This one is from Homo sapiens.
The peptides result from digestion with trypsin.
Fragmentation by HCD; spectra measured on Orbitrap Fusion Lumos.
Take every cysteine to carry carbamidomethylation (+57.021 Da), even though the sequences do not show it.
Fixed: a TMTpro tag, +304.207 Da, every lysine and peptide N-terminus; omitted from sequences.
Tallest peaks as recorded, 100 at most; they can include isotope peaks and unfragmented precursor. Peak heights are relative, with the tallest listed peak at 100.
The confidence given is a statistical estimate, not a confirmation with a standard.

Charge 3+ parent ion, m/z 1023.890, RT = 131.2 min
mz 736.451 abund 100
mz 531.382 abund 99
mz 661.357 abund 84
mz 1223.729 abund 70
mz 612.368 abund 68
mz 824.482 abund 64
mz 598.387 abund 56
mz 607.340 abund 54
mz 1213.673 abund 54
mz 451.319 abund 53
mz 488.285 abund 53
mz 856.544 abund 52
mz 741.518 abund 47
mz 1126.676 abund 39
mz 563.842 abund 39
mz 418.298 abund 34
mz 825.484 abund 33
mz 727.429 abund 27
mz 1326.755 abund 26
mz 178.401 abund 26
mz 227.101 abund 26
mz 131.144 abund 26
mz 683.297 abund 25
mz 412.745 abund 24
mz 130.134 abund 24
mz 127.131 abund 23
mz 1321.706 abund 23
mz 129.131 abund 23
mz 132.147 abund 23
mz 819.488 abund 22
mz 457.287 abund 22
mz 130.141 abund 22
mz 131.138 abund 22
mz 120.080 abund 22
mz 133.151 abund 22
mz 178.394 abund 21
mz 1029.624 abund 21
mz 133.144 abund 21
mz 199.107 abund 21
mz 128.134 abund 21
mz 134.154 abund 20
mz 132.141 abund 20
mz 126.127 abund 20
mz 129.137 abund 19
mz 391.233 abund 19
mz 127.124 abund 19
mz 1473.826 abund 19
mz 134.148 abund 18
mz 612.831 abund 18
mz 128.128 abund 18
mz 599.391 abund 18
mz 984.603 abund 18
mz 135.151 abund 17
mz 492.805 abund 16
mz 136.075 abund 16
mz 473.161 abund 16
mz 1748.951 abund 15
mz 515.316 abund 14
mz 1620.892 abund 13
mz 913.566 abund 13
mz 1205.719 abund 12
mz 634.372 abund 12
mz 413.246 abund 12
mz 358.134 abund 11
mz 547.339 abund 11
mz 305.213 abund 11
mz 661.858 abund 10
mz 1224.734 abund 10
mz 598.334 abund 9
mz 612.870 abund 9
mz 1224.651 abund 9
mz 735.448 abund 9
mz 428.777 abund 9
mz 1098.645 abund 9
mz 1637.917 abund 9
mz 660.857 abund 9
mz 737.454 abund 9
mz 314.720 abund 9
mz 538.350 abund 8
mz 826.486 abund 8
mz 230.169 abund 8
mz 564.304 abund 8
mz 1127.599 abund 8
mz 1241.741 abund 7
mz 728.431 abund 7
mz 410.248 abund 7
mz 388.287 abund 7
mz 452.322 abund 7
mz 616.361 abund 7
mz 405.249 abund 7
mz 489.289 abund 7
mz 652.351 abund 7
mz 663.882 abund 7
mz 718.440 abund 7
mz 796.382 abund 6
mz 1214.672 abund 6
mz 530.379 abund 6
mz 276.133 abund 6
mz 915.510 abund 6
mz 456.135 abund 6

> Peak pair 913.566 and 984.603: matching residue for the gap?
Subtraction gives 71.037, which matches the residue mass of alanine (A) (71.037).

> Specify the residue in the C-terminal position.
Lysine (K)

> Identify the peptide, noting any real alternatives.
* LLPIDGANDLFFQPPPLT(ph)PTSK - secure

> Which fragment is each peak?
{"736.451": "y(4)", "531.382": "b(2)", "661.357": "y(9)^2", "1223.729": "y(9)-H3PO4", "612.368": "y(9)-H3PO4^2", "1213.673": "b(9)", "451.319": "y(1)", "856.544": "b(5)", "741.518": "b(4)", "1126.676": "y(8)-H3PO4", "563.842": "y(8)-H3PO4^2", "418.298": "b(1)", "1326.755": "b(10)", "131.144": "reporter ion", "130.134": "reporter ion", "127.131": "reporter ion", "1321.706": "y(9)", "129.131": "reporter ion", "132.147": "reporter ion", "819.488": "y(5)-H3PO4", "130.141": "reporter ion", "131.138": "reporter ion", "120.080": "imm. F", "133.151": "reporter ion", "1029.624": "y(7)-H3PO4", "133.144": "reporter ion", "199.107": "internal PT", "128.134": "reporter ion", "134.154": "reporter ion", "132.141": "reporter ion", "126.127": "reporter ion", "129.137": "reporter ion", "127.124": "reporter ion", "1473.826": "b(11)", "134.148": "reporter ion", "612.831": "y(8)^2", "128.128": "reporter ion", "984.603": "b(7)", "135.151": "reporter ion", "1748.951": "b(13)", "515.316": "y(7)-H3PO4^2", "1620.892": "b(12)", "913.566": "b(6)", "358.134": "internal DGAN", "305.213": "whole tag", "661.858": "y(9)^2 iso1", "1224.734": "y(9)-H3PO4 iso1", "612.870": "y(9)-H3PO4^2 iso1", "1224.651": "y(8)", "1098.645": "b(8)", "737.454": "y(4) iso1", "538.350": "y(2)", "564.304": "y(7)^2", "1127.599": "y(7)", "410.248": "y(5)-H3PO4^2", "452.322": "y(1) iso1", "405.249": "internal PPPL", "652.351": "y(9)-H2O^2", "718.440": "y(4)-H2O", "1214.672": "b(9) iso1", "276.133": "internal FQ"}

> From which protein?
Protein O-GlcNAcase (OGA, O60502), residues 692 to 713.

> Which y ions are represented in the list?
y1, y2, y4, y7, y8 and y9.

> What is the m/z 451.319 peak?
Peak at m/z 451.319, assigned y(1): the last residue (K), charge 1+.